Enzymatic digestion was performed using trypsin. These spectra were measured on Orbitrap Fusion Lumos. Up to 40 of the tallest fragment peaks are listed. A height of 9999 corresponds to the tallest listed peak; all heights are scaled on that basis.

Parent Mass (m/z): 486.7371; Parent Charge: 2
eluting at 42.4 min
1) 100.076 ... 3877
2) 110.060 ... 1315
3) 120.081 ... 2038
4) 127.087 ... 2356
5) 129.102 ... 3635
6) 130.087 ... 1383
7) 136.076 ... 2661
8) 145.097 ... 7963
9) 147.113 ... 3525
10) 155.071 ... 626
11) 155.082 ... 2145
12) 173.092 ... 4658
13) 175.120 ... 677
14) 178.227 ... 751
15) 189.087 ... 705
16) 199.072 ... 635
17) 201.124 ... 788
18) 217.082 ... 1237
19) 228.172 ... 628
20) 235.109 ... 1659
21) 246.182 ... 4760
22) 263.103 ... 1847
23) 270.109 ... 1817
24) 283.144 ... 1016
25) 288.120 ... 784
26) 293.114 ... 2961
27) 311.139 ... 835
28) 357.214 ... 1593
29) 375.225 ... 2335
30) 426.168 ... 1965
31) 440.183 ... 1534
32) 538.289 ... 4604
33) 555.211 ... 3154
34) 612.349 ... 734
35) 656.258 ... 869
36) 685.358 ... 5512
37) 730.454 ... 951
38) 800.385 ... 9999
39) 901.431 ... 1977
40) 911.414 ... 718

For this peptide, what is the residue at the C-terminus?
It is lysine (K).

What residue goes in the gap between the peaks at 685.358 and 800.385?
The observed gap, 115.027, agrees with the residue mass of aspartate (D), 115.027.

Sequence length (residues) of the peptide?
It contains 8 residues.

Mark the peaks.
120.081 -> imm F | 129.102 -> y1-H2O | 130.087 -> y1-NH3 | 136.076 -> imm Y | 145.097 -> a2 | 147.113 -> y1 | 155.082 -> b2-H2O | 173.092 -> b2 | 189.087 -> internal-TD-CO | 199.072 -> internal-TD-H2O | 217.082 -> internal-TD | 228.172 -> y2-H2O | 235.109 -> internal-DF-CO | 246.182 -> y2 | 263.103 -> internal-DF | 270.109 -> b3-H2O | 283.144 -> internal-FY-CO | 288.120 -> b3 | 293.114 -> internal-YE | 311.139 -> internal-FY | 357.214 -> y3-H2O | 375.225 -> y3 | 426.168 -> internal-DFY | 440.183 -> internal-FYE | 538.289 -> y4 | 555.211 -> internal-DFYE | 685.358 -> y5 | 800.385 -> y6 | 901.431 -> y7

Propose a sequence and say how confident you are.
* ATDFYEVK [99%]

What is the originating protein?
DNA polymerase (PBANKA_0613200, A0A509AH41), residues 18 to 25.

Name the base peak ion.
The peak at m/z 800.385 is y6: the last 6 residues (DFYEVK), charge 1+.

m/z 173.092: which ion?
At m/z 173.092 the ion is b2, which denotes the first 2 residues (AT), charge 1+.